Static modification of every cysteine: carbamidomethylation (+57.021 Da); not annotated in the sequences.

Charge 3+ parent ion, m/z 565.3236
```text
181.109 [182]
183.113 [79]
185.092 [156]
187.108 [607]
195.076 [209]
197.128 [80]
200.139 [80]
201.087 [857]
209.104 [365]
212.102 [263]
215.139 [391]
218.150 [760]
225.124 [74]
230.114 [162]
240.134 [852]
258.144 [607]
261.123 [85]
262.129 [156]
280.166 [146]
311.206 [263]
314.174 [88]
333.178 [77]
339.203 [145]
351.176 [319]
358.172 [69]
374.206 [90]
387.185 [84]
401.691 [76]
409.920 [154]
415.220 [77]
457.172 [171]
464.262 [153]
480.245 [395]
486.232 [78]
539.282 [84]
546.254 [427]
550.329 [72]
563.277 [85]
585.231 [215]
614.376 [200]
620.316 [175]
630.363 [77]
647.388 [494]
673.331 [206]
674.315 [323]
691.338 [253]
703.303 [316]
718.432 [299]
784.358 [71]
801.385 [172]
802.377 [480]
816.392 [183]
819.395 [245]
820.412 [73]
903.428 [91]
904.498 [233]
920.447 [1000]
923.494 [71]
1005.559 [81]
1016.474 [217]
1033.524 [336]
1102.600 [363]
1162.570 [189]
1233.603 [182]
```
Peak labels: [(550.329, "y4"), (647.388, "y5"), (718.432, "y6"), (904.498, "y7"), (1005.559, "y8"), (1102.600, "y9"), (209.104, "b2"), (351.176, "b4"), (464.262, "b5"), (630.363, "y5-NH3"), (262.129, "b3-H2O"), (181.109, "a2")]
Candidate: HAAAIKPTWAPYLVR
P(correct): 99%
Chemical formula: C81H124N22O18
Intensity explained: 18%
Bond coverage: 9 of 14
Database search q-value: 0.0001
Neutral mass: 1692.949 Da
Residues the ladder does not order: H1-A2, Y12-R15

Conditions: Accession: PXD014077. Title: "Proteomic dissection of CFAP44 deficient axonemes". The sample analysed here came from Leishmania mexicana MHOM/GT/2001/U1103. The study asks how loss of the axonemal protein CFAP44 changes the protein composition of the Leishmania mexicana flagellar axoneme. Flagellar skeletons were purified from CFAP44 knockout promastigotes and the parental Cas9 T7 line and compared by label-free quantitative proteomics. Conditions of this sample: strain: MHOM/GT/2001/U1103 Cas9 T7; material: flagellar skeletons (axonemes) of promastigotes; genotype: parental (Cas9 T7); extract: detergent- and salt-insoluble flagellar skeleton fraction. The protease used was trypsin. Acquisition: HCD on Q Exactive.